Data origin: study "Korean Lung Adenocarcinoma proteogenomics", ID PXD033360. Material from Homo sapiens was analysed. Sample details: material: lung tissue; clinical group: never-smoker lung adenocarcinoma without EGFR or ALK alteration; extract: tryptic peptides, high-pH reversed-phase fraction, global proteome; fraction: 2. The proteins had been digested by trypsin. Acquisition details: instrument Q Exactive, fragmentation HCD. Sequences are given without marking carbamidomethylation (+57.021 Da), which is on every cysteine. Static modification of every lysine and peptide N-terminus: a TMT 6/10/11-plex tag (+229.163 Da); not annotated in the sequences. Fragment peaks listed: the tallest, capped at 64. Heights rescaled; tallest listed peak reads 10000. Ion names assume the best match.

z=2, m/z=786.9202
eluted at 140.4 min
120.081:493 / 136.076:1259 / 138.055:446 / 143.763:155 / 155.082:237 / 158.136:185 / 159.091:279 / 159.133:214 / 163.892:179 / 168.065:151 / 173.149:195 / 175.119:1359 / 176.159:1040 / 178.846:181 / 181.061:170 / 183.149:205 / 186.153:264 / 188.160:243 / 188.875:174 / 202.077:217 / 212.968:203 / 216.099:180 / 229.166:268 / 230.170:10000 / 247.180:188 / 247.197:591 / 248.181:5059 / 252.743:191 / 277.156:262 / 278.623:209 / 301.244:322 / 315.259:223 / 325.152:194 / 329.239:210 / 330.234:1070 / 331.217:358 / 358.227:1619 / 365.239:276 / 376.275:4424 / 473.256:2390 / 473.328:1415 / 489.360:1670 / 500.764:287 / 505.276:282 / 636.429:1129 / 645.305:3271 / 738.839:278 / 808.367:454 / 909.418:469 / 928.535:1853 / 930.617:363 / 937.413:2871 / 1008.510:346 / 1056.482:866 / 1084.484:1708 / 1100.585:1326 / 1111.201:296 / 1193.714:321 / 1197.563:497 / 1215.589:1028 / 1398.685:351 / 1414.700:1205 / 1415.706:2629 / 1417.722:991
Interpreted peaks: 376.28: y1 +K | 489.36: y2 +L | 636.43: y3 +F | 928.54: y5 +YE | 1100.59: y7 +GD | 358.23: b1 +Q | 473.26: b2 +D | 645.31: b4 +GD | 808.37: b5 +Y | 937.41: b6 +E | 1084.48: b7 +F | 1197.56: b8 +L | 330.23: a1 | 909.42: a6 | 1056.48: a7 | 120.08: imm. F | 136.08: imm. Y | 230.17: tag ion
Proposed peptides:
#1 QDGDYEFLK | 99%
PTMs: only the fixed ones | Monoisotopic mass: 1571.8237 Da | Mass error: +1.4 ppm | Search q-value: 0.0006 | Specificity: one end was not made by the enzyme | Stretches of unproven order: G3-D4